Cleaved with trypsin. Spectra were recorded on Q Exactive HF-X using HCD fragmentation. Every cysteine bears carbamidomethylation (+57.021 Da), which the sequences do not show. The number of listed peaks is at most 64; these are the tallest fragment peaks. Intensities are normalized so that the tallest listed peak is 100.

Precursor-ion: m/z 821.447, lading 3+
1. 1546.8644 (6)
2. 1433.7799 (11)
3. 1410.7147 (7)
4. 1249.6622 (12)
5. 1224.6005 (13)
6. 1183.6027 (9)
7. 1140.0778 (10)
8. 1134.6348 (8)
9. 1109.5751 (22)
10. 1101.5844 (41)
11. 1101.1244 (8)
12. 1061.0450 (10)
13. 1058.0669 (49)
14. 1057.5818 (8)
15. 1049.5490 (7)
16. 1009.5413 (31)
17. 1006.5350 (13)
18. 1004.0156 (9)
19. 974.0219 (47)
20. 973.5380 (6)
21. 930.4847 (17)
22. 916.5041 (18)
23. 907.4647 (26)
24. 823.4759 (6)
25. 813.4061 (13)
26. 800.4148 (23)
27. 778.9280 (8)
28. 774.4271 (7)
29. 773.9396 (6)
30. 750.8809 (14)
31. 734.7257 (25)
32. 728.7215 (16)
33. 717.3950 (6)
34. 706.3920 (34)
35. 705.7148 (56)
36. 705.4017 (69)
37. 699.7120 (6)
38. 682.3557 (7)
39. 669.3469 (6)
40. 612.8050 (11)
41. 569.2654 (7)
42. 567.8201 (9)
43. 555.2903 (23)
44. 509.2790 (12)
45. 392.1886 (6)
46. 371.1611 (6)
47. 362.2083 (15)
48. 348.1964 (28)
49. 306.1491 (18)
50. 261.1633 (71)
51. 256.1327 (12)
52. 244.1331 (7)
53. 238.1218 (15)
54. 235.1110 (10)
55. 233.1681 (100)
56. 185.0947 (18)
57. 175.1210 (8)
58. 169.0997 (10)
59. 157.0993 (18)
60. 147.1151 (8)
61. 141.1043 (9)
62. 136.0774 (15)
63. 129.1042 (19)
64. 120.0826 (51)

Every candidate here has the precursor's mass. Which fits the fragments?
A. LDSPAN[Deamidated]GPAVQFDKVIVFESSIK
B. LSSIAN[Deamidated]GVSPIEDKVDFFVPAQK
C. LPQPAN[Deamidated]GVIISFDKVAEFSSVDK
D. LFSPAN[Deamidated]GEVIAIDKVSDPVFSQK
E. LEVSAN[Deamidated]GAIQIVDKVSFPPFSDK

The answer is D. Matched b and y ion counts: 2 for A, 1 for B, 5 for C, 21 for D and 3 for E.

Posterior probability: 98%
Peak annotations: 120.0826 -> Imm-F, 129.1042 -> y1-H2O, 141.1043 -> int(PA-CO), 147.1151 -> y1, 157.0993 -> int(SP-CO), 169.0997 -> int(PA), 185.0947 -> int(SP), 233.1681 -> a2, 235.1110 -> int(FS), 238.1218 -> int(SPA-H2O), 244.1331 -> int(DK), 256.1327 -> int(SPA), 261.1633 -> b2, 348.1964 -> b3, 362.2083 -> y3, 371.1611 -> int(SPAN[Deamidated]), 509.2790 -> y4, 567.8201 -> y10²⁺, 569.2654 -> int(PAN[Deamidated]GEV), 705.4017 -> y6, 705.7148 -> y20³⁺, 717.3950 -> y13²⁺, 734.7257 -> y21³⁺, 773.9396 -> y14²⁺, 823.4759 -> y15²⁺, 907.4647 -> y8, 916.5041 -> y17²⁺, 974.0219 -> y18²⁺, 1006.5350 -> y9, 1009.5413 -> y19²⁺, 1049.5490 -> y20-NH3²⁺, 1058.0669 -> y20²⁺, 1101.5844 -> y21²⁺, 1134.6348 -> y10, 1249.6622 -> y11, 1433.7799 -> y13, 1546.8644 -> y14